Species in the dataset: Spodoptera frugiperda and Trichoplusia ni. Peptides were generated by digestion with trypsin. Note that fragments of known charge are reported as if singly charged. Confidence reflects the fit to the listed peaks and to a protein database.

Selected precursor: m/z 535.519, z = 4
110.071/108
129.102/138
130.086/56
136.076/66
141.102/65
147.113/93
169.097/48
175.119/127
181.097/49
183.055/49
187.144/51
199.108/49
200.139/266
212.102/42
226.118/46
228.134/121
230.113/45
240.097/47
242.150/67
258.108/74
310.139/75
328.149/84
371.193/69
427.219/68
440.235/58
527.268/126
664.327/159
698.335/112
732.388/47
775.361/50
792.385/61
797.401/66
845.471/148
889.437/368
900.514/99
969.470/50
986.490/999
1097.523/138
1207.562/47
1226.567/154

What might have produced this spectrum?
IQEPTEVVQEPPQHSHQR
Match confidence: high

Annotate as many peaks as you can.
175.119 -> y1, 440.235 -> y3, 527.268 -> y4, 664.327 -> y5, 792.385 -> y6, 889.437 -> y7, 986.490 -> y8, 242.150 -> b2, 371.193 -> b3, 698.335 -> b6, 797.401 -> b7, 775.361 -> y6-NH3, 969.470 -> y8-NH3, 1097.523 -> y9-H2O, 1226.567 -> y10-NH3, 181.097 -> int. PT-H2O, 199.108 -> int. PT, 200.139 -> int. VQ-CO, 226.118 -> int. PQ, 228.134 -> int. VQ, 230.113 -> int. QE-CO, 240.097 -> int. QE-H2O, 258.108 -> int. QE, 310.139 -> int. EPT-H2O, 328.149 -> int. EPT, 427.219 -> int. PTEV, 110.071 -> immonium H

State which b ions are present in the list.
b2, b3, b6 and b7.

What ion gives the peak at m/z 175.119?
The identity of the m/z 175.119 peak is y1: the last residue (R), charge 1+.